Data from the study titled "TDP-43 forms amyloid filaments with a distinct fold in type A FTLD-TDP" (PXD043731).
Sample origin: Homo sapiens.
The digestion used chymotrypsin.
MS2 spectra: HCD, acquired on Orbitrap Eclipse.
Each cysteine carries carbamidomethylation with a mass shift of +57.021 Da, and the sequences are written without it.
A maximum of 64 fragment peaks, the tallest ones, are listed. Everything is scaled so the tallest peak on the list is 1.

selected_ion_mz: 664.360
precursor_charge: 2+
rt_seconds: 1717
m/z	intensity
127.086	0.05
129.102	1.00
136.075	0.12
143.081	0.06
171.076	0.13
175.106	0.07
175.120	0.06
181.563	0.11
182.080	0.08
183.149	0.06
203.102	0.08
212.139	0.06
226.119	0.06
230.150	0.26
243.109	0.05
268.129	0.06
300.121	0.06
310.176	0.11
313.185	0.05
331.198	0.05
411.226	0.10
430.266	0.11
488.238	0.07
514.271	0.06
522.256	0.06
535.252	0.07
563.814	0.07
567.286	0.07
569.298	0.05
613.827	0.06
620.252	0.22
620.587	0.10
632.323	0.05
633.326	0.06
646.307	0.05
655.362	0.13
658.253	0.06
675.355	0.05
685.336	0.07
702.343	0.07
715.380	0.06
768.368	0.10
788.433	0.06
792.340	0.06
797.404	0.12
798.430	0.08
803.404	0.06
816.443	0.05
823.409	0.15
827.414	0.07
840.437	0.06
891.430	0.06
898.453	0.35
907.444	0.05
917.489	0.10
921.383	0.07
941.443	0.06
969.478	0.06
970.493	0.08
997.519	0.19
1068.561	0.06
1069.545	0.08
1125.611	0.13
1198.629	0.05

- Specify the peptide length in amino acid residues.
  The peptide has 12 residues.

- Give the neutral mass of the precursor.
  By the relation M = (m/z − 1.00728) × 2, M is 1326.705 Da.

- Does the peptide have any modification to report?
  No modification to report.

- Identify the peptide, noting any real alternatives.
  TTKVTGSLETKY
Confidence: 99%
Close rivals: n/a

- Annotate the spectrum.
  {"y8": 898.453, "y9": 997.519, "y10": 1125.611, "p-H2O++": 655.362, "y7": 797.404, "imm. Y": 136.075, "y2": 310.176, "b4": 430.266, "y3": 411.226, "b9": 917.489, "b2": 203.102, "y1": 182.080, "a2": 175.106, "y11++": 613.827, "y4-H2O": 522.256, "b3-H2O": 313.185, "b3": 331.198}

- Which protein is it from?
  Non-selective voltage-gated ion channel VDAC1 (VDAC1, P21796), residues 51 to 62.

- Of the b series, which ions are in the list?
  b2, b3, b4 and b9.

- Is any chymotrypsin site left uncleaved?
  1, after L8.

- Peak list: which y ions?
  y1, y2, y3, y7, y8, y9, y10 and y11.